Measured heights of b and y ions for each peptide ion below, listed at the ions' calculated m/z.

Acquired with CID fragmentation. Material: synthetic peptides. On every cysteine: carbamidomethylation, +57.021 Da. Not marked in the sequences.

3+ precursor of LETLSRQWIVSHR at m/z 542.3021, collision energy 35
175.1190 ... 1 (y1)
243.1339 ... 10 (b2)
249.6428 ... 1 (y4²⁺)
306.1848 ... 1 (y5²⁺)
312.1779 ... 1 (y2)
344.1816 ... 2 (b3)
399.2099 ... 12 (y3)
457.2657 ... 2 (b4)
463.2538 ... 1 (y7²⁺)
498.2783 ... 34 (y4)
507.7720 ... 6 (b8²⁺)
564.3140 ... 4 (b9²⁺)
584.8203 ... 16 (y9²⁺)
611.3624 ... 9 (y5)
613.8482 ... 1 (b10²⁺)
641.3624 ... 13 (y10²⁺)
691.8862 ... 100 (y11²⁺)
700.3988 ... 2 (b6)
756.4075 ... 11 (y12²⁺)
797.4417 ... 2 (y6)
828.4574 ... 2 (b7)
1014.5367 ... 3 (b8)

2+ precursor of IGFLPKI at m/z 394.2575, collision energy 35
132.1019 ... 12 (y1)
171.1128 ... 39 (b2)
260.1969 ... 5 (y2)
309.2047 ... 32 (y5²⁺)
318.1812 ... 34 (b3)
328.7101 ... 11 (b6²⁺)
337.7154 ... 30 (y6²⁺)
357.2496 ... 79 (y3)
431.2653 ... 26 (b4)
470.3337 ... 43 (y4)
528.3181 ... 5 (b5)
617.4021 ... 100 (y5)
656.4130 ... 21 (b6)
674.4236 ... 84 (y6)

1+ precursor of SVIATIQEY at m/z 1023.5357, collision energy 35
371.2289 ... 5 (b4)
439.1823 ... 11 (y3)
472.2766 ... 14 (b5)
552.2664 ... 9 (y4)
585.3607 ... 30 (b6)
653.3141 ... 13 (y5)
713.4192 ... 18 (b7)
724.3512 ... 18 (y6)
837.4352 ... 20 (y7)
842.4618 ... 100 (b8)

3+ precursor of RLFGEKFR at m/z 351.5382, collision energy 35
135.5999 ... 7 (b2²⁺)
175.1190 ... 10 (y1)
209.1341 ... 2 (b3²⁺)
225.6448 ... 14 (y3²⁺)
237.6448 ... 2 (b4²⁺)
270.1924 ... 26 (b2)
290.1661 ... 3 (y4²⁺)
302.1661 ... 8 (b5²⁺)
318.6768 ... 22 (y5²⁺)
322.1874 ... 100 (y2)
366.2136 ... 1 (b6²⁺)
392.2110 ... 11 (y6²⁺)
417.2609 ... 24 (b3)
439.7478 ... 36 (b7²⁺)
448.7531 ... 12 (y7²⁺)
450.2823 ... 38 (y3)
474.2823 ... 46 (b4)
579.3250 ... 5 (y4)
603.3250 ... 45 (b5)
636.3464 ... 8 (y5)
731.4199 ... 2 (b6)
783.4148 ... 2 (y6)

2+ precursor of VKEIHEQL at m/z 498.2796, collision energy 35
228.1707 ... 14 (b2)
260.1605 ... 4 (y2)
357.2133 ... 10 (b3)
368.7030 ... 3 (b6²⁺)
384.6980 ... 3 (y6²⁺)
389.2031 ... 8 (y3)
432.7323 ... 100 (b7²⁺)
448.7455 ... 34 (y7²⁺)
470.2973 ... 22 (b4)
526.2620 ... 33 (y4)
607.3562 ... 29 (b5)
639.3461 ... 14 (y5)
736.3988 ... 20 (b6)
768.3887 ... 69 (y6)
864.4574 ... 4 (b7)
896.4836 ... 3 (y7)

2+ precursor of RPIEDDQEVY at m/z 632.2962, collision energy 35
182.0812 ... 1 (y1)
281.1496 ... 3 (y2)
492.2251 ... 15 (b8²⁺)
541.7593 ... 100 (b9²⁺)
726.3417 ... 1 (b6)
854.4003 ... 2 (b7)
983.4429 ... 14 (b8)
1082.5112 ... 11 (b9)

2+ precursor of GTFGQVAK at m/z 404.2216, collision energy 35
147.1128 ... 7 (y1)
159.0764 ... 25 (b2)
218.1499 ... 7 (y2)
306.1448 ... 2 (b3)
317.2183 ... 5 (y3)
325.1870 ... 50 (y6²⁺)
363.1663 ... 2 (b4)
375.7109 ... 3 (y7²⁺)
445.2769 ... 3 (y4)
491.2249 ... 2 (b5)
502.2984 ... 39 (y5)
590.2933 ... 5 (b6)
649.3668 ... 100 (y6)
661.3304 ... 10 (b7)